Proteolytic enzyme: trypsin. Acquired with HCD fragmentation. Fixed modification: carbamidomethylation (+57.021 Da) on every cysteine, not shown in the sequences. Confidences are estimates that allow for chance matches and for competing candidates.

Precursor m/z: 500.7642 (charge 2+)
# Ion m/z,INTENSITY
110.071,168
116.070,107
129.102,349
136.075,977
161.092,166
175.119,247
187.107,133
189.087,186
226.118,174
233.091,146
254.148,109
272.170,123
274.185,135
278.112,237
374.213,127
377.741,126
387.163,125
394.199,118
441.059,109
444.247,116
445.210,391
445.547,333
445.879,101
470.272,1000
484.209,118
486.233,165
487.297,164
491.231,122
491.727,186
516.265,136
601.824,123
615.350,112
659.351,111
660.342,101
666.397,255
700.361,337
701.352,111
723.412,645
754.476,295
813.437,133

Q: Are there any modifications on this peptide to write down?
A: No reportable modification.

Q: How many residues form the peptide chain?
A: Residue count: 9.

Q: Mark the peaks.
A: 175.12: y1 +R, 272.17: y2 +P, 470.27: y4 +PT, 666.40: y6 +PV, 723.41: y7 +G, 278.11: b2 +YN, 254.15: int GPV, 136.08: imm(Y)

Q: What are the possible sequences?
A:
- YNGPVPTPR, almost certain

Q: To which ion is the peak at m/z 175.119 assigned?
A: m/z 175.119 is due to y1, that is, the last residue (R), charge 1+.